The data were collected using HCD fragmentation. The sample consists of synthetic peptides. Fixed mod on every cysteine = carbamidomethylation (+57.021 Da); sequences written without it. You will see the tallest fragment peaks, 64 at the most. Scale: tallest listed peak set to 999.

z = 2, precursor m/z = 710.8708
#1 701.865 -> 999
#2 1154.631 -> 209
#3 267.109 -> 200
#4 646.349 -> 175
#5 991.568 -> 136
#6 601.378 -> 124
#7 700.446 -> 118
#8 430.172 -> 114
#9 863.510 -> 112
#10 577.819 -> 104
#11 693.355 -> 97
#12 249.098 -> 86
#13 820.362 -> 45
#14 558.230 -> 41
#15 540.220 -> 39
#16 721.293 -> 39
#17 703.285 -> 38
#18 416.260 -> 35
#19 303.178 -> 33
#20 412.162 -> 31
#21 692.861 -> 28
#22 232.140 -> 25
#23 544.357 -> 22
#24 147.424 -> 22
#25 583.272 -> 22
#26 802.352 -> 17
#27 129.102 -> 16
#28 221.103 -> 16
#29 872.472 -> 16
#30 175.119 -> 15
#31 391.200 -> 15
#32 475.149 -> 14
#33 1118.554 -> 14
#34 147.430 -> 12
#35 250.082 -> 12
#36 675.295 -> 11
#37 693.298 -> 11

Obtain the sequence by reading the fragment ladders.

The precursor, m/z 710.8708 with charge state 2+, has neutral mass 1419.727 Da.

y ions read from the C-terminal end; the starting point is water plus a proton (19.018):
y1 175.119: +156.101 = R
y2 232.140: +57.021 = G
y3 303.178: +71.038 = A
y4 416.260: +113.082 = L/I
y5 544.357: +128.097 = K
y6 601.378: +57.021 = G
y7 700.446: +99.068 = V
y8 863.510: +163.064 = Y
y9 991.568: +128.058 = Q
y10 1154.631: +163.063 = Y
What remains between the final y ion and the whole peptide (MH+)? 266.10 = a mass that would fit E + H

From the N-terminus, the b series, with one proton (1.007) as its origin:
b2 267.109: +266.102 = a mass that would fit E + H
b3 430.172: +163.063 = Y
b4 558.230: +128.058 = Q
b5 721.293: +163.063 = Y
b6 820.362: +99.069 = V
b ion 1118.554: +298.192 = residues not identified by this step
What is left from the last b ion to MH+ less water: 284.17 = a mass that would fit Q + R

What the steps support is <gap 266.102>YQYVGKLAGR; they leave the rest open. L is written for L/I.

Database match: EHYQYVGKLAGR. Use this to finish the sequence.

266.102: EH, 266.102 by calculation
Its calculated mass is 1419.726 Da, and the precursor gives 1419.727.

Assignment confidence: secure
Assigned peaks: 175.119 is y(1), 232.140 is y(2), 303.178 is y(3), 416.260 is y(4), 544.357 is y(5), 601.378 is y(6), 700.446 is y(7), 863.510 is y(8), 991.568 is y(9), 1154.631 is y(10), 577.819 is y(10) 2+, 646.349 is y(11) 2+, 267.109 is b(2), 430.172 is b(3), 558.230 is b(4), 721.293 is b(5), 820.362 is b(6), 1118.554 is b(9), 249.098 is b(2)-H2O, 412.162 is b(3)-H2O, 540.220 is b(4)-H2O, 703.285 is b(5)-H2O, 802.352 is b(6)-H2O, 693.298 is a(5), 701.865 is parent-H2O 2+, 391.200 is QYV internal